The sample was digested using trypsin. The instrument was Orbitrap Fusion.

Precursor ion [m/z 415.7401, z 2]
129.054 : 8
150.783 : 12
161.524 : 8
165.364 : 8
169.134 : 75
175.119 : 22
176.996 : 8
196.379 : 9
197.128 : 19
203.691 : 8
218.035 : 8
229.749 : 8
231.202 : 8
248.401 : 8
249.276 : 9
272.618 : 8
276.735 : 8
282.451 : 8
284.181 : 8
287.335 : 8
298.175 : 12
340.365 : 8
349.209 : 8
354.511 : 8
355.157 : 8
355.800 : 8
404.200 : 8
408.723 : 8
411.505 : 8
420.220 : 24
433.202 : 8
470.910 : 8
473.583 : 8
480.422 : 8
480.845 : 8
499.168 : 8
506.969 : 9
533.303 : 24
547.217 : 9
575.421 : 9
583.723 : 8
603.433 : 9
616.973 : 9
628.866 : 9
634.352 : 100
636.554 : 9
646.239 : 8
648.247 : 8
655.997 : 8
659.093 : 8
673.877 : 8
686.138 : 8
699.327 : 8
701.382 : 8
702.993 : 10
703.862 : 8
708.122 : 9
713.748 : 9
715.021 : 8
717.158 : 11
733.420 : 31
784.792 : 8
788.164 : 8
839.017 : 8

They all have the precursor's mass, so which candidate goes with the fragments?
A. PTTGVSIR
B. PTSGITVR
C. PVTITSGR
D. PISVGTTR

C

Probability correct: 99%
Fragment ions: y6+ 634.352, a2+ 169.134, y7+ 733.420, y4+ 420.220, y5+ 533.303, y1+ 175.119, b2+ 197.128, b3+ 298.175